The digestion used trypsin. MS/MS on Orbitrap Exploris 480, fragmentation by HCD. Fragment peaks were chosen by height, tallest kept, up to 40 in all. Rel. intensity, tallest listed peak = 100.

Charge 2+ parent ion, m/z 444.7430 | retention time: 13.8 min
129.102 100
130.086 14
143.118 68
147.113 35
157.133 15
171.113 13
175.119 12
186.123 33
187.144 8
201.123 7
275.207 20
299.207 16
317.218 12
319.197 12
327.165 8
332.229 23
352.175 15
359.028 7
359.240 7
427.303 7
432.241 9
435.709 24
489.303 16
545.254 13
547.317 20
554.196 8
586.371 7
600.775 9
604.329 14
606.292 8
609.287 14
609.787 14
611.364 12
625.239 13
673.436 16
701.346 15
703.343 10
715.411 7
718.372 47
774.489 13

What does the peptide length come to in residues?
The peptide is 9 residues long.

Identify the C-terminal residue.
K, lysine.

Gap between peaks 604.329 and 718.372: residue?
It works out to 114.043, which fits asparagine (N) (residue mass 114.043).

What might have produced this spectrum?
#1 GLNDGLTAK, probability 99%

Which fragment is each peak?
129.102 y1-H2O+, 130.086 y1-NH3+, 143.118 a2+, 147.113 y1+, 171.113 b2+, 201.123 y2-NH3+, 319.197 y3+, 489.303 y5+, 604.329 y6+, 701.346 y7-NH3+, 718.372 y7+